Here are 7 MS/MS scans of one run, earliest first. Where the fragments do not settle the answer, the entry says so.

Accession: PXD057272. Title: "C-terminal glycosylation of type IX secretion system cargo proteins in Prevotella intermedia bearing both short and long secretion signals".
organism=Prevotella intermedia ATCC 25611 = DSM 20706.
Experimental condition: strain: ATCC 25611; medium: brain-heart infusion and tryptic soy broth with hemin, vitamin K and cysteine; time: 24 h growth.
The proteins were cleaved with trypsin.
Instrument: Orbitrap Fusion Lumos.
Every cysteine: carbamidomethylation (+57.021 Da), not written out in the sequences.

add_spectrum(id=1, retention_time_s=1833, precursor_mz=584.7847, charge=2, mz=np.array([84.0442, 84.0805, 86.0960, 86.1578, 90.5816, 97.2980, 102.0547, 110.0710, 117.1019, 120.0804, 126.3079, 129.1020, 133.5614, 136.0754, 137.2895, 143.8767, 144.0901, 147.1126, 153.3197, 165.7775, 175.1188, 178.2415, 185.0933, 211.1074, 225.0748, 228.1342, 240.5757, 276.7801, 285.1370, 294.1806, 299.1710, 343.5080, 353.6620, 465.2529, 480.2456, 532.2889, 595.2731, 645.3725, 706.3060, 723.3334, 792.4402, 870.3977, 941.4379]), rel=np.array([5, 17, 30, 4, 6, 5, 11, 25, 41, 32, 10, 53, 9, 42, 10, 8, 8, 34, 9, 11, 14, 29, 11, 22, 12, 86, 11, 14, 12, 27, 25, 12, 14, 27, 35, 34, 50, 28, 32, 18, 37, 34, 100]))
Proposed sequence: VQAFQN[Deamidated]GEFK (99%)
Calculated mass: 1167.5560 Da
Matched intensity: 55%
Neutral mass: 1167.555 Da
Fragment matches: {"84.0442": "Imm-E-H2O", "84.0805": "Imm-K-NH3", "102.0547": "Imm-E", "120.0804": "Imm-F", "129.1020": "y1-H2O", "147.1126": "y1", "211.1074": "b2-NH3", "228.1342": "b2", "294.1806": "y2", "299.1710": "b3", "480.2456": "y4", "595.2731": "y5", "706.3060": "y6-NH3", "723.3334": "y6", "870.3977": "y7", "941.4379": "y8"}

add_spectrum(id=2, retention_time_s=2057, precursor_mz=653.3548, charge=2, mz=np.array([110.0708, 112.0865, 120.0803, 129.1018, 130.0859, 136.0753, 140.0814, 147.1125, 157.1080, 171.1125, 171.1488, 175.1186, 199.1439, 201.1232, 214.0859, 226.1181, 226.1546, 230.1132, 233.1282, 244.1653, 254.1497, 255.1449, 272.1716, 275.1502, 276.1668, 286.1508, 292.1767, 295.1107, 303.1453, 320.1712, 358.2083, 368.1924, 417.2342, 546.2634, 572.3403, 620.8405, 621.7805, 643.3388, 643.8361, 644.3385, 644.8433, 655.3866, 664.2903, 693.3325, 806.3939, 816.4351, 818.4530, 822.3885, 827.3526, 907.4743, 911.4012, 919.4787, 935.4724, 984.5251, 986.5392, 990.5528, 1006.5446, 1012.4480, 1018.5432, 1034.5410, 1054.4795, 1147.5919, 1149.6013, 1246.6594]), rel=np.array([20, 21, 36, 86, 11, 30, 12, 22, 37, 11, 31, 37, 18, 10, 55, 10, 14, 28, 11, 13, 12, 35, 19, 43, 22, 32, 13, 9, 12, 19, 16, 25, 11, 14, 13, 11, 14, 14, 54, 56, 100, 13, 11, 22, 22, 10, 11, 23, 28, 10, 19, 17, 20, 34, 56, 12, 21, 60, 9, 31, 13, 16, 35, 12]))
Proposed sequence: RYP[Oxidation]AFGNLVPR (55%)
Neutral mass: 1304.695 Da
Fragment matches: {"112.0865": "Imm-R-NH3", "120.0803": "Imm-F", "136.0753": "Imm-Y", "157.1080": "y1-H2O", "175.1186": "y1", "255.1449": "y2-NH3", "272.1716": "y2", "292.1767": "a2", "303.1453": "b2-NH3", "320.1712": "b2", "644.8433": "precursor-NH3++", "655.3866": "y6", "822.3885": "b7", "907.4743": "a8", "935.4724": "b8", "986.5392": "y9", "1006.5446": "a9", "1034.5410": "b9", "1149.6013": "y10"}

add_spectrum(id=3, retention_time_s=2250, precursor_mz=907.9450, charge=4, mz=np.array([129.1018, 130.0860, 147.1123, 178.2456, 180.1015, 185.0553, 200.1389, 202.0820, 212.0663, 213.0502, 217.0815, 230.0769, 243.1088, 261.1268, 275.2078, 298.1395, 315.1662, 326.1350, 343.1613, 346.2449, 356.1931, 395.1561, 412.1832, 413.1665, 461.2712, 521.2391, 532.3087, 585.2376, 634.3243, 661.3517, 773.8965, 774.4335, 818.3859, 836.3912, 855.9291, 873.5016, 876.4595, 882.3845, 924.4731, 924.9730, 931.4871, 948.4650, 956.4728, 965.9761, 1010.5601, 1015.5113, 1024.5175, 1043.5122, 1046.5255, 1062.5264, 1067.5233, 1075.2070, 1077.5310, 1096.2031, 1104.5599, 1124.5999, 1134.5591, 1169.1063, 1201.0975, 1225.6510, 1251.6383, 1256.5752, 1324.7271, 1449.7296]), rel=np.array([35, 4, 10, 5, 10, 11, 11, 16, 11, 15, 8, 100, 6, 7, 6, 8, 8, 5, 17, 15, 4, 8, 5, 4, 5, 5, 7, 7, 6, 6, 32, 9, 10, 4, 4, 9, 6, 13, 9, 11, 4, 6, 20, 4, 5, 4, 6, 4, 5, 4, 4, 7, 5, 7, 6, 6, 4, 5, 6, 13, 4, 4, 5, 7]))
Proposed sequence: DNLSESELNQVKDQVW[Oxidation]QQM[Oxidation]VTNHVLEADAKK (60%)
Neutral mass: 3627.751 Da
Fragment matches: {"129.1018": "y1-H2O", "130.0860": "y1-NH3", "147.1123": "y1", "200.1389": "int AK", "202.0820": "a2", "212.0663": "b2-H2O", "213.0502": "b2-NH3", "217.0815": "int SE", "230.0769": "b2", "243.1088": "int NQ", "275.2078": "y2", "315.1662": "a3", "326.1350": "b3-NH3", "343.1613": "b3", "346.2449": "y3", "356.1931": "int LNQ", "412.1832": "b4-H2O", "413.1665": "b4-NH3", "461.2712": "y4", "532.3087": "y5", "661.3517": "y6", "774.4335": "y7", "855.9291": "y15-NH3++", "873.5016": "y8", "956.4728": "y16-H2O++", "1010.5601": "y9", "1096.2031": "y28+++", "1124.5999": "y10", "1225.6510": "y11", "1324.7271": "y12"}

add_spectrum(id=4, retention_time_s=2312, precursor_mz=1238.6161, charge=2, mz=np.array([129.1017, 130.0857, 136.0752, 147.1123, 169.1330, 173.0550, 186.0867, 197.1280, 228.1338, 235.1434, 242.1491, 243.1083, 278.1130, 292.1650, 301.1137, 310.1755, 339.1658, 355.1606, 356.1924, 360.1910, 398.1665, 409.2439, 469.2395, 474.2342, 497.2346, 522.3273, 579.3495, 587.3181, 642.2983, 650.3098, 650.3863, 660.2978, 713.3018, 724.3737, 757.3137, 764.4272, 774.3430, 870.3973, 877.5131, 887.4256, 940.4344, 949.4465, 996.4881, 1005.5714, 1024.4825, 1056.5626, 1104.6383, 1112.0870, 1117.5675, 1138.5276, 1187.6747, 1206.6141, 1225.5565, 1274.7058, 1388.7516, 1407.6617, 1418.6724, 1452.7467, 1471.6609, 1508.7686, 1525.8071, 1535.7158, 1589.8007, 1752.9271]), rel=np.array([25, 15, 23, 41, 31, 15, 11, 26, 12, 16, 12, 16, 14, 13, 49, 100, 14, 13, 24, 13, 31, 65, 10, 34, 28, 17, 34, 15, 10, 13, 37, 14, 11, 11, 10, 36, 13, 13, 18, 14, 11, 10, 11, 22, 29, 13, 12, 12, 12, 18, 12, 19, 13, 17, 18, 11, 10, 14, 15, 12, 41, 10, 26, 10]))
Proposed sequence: GDQPVYNIHNSM[Oxidation]VQLNAGIVYK (99%)
Calculated mass: 2475.2216 Da
Matched intensity: 90%
Neutral mass: 2475.218 Da
Fragment matches: {"129.1017": "y1-H2O", "130.0857": "y1-NH3", "136.0752": "Imm-Y", "147.1123": "y1", "169.1330": "int PV-CO", "173.0550": "b2", "186.0867": "int NA", "197.1280": "int PV", "228.1338": "int NI", "242.1491": "int QL", "243.1083": "int NAG", "278.1130": "int YN", "292.1650": "y2-H2O", "301.1137": "b3", "310.1755": "y2", "356.1924": "int QLN", "360.1910": "int PVY", "398.1665": "b4", "409.2439": "y3", "469.2395": "a5", "474.2342": "int PVYN", "497.2346": "b5", "522.3273": "y4", "579.3495": "y5", "587.3181": "int PVYNI", "650.3863": "y6", "660.2978": "b6", "724.3737": "int PVYNIH", "757.3137": "b7-NH3", "764.4272": "y7", "774.3430": "b7", "870.3973": "b8-NH3", "877.5131": "y8", "887.4256": "b8", "940.4344": "b17-H2O++", "949.4465": "b17++", "996.4881": "a9", "1005.5714": "y9", "1024.4825": "b9", "1104.6383": "y10", "1138.5276": "b10", "1187.6747": "y11-CH4SO", "1206.6141": "precursor-CH4SO++", "1225.5565": "b11", "1274.7058": "y12-CH4SO", "1388.7516": "y13-CH4SO", "1407.6617": "b13-CH4SO", "1452.7467": "y13", "1471.6609": "b13", "1525.8071": "y14-CH4SO", "1535.7158": "b14-CH4SO", "1589.8007": "y14", "1752.9271": "y16-CH4SO"}

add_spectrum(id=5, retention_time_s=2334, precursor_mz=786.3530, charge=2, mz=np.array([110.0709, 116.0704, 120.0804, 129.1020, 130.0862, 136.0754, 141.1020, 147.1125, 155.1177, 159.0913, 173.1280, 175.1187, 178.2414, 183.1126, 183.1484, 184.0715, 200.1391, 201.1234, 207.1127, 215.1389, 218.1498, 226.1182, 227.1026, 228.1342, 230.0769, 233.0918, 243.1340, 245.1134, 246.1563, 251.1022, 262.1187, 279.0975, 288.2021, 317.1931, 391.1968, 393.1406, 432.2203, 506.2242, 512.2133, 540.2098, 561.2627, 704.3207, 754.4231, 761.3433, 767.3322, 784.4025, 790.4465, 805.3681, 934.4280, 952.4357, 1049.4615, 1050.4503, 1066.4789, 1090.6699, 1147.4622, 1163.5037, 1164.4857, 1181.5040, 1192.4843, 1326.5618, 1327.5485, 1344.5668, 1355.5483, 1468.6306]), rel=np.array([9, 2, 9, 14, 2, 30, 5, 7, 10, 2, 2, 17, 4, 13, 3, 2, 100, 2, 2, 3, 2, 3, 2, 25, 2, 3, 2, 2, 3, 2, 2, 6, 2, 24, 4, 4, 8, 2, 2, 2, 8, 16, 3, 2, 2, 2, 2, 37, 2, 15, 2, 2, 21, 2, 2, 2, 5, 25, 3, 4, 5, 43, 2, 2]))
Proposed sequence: NIYDNFTE[Methyl]EDAAR (90%)
Calculated mass: 1570.6900 Da
Matched intensity: 78%
Neutral mass: 1570.691 Da
Fragment matches: {"120.0804": "Imm-F", "136.0754": "Imm-Y", "175.1187": "y1", "200.1391": "a2", "227.1026": "int TE[Methyl]-H2O", "228.1342": "b2", "230.0769": "int DN", "245.1134": "int TE[Methyl]", "246.1563": "y2", "251.1022": "int YD-CO", "262.1187": "int NF", "279.0975": "int YD", "317.1931": "y3", "391.1968": "b3", "393.1406": "int YDN", "432.2203": "y4", "506.2242": "b4", "540.2098": "int YDNF", "561.2627": "y5", "704.3207": "y6", "767.3322": "b6", "805.3681": "y7", "934.4280": "y8-H2O", "952.4357": "y8", "1049.4615": "y9-NH3", "1066.4789": "y9", "1163.5037": "y10-H2O", "1164.4857": "y10-NH3", "1181.5040": "y10", "1327.5485": "y11-NH3", "1344.5668": "y11"}

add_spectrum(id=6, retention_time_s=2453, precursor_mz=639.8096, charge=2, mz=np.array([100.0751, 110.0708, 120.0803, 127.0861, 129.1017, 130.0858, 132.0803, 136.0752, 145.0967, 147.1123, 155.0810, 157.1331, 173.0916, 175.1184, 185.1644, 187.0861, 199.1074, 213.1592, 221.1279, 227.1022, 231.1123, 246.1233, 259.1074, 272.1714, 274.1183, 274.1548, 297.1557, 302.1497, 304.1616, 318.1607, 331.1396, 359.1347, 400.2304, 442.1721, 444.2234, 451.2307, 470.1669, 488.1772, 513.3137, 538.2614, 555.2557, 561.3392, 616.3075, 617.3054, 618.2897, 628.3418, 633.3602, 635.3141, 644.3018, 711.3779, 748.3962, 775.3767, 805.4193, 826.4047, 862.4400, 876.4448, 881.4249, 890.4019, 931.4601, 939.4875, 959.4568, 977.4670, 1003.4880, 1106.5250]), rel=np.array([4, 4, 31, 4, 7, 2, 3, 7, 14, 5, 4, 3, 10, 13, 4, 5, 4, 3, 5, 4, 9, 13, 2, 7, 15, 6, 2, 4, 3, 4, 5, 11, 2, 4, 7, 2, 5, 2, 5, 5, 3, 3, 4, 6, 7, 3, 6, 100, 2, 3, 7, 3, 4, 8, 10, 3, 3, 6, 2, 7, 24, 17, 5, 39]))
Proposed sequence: ATFN[Ammonia-loss]GGLPSFER (75%)
Neutral mass: 1277.605 Da
Fragment matches: {"120.0803": "Imm-F", "145.0967": "a2", "155.0810": "b2-H2O", "173.0916": "b2", "175.1184": "y1", "302.1497": "b3-H2O", "304.1616": "y2", "359.1347": "int FN[Ammonia-loss]GG", "451.2307": "y3", "538.2614": "y4", "616.3075": "a7", "617.3054": "y5-H2O", "618.2897": "y5-NH3", "635.3141": "y5", "644.3018": "b7", "748.3962": "y6", "805.4193": "y7", "862.4400": "y8", "959.4568": "y9", "1106.5250": "y10"}

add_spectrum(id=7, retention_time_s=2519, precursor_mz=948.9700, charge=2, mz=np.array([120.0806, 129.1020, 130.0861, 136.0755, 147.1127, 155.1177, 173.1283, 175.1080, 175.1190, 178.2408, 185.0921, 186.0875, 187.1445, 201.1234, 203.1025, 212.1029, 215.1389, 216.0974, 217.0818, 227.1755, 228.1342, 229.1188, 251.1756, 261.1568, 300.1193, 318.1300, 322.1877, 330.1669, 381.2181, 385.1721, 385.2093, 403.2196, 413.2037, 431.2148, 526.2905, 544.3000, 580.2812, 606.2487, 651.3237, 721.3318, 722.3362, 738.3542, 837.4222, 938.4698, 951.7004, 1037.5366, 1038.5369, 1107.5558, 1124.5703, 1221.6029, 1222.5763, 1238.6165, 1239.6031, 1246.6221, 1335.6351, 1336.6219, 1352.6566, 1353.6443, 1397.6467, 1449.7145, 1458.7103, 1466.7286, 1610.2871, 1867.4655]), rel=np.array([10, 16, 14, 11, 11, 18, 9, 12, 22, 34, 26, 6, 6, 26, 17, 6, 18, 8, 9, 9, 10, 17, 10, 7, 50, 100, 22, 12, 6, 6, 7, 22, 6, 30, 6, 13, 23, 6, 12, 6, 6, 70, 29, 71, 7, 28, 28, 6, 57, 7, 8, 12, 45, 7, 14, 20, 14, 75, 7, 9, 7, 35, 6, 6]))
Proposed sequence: TTDLLNN[Deamidated]SVTVSAGSNFR (95%)
Calculated mass: 1895.9225 Da
Matched intensity: 80%
Neutral mass: 1895.925 Da
Fragment matches: {"120.0806": "Imm-F", "173.1283": "int VT-CO", "175.1080": "a2", "175.1190": "y1", "185.0921": "b2-H2O", "201.1234": "int VT", "203.1025": "b2", "216.0974": "int SAG", "217.0818": "int TD", "227.1755": "int LL", "228.1342": "int LN", "229.1188": "int DL", "300.1193": "b3-H2O", "318.1300": "b3", "322.1877": "y2", "330.1669": "int TDL", "403.2196": "a4", "413.2037": "b4-H2O", "431.2148": "b4", "526.2905": "b5-H2O", "544.3000": "b5", "580.2812": "y5", "651.3237": "y6", "721.3318": "y7-NH3", "738.3542": "y7", "837.4222": "y8", "938.4698": "y9", "1037.5366": "y10", "1038.5369": "y10 iso1", "1107.5558": "y11-NH3", "1124.5703": "y11", "1221.6029": "y12-H2O", "1222.5763": "y12-NH3", "1239.6031": "y12", "1246.6221": "b12", "1335.6351": "y13-H2O", "1336.6219": "y13-NH3", "1353.6443": "y13", "1449.7145": "y14-NH3", "1466.7286": "y14"}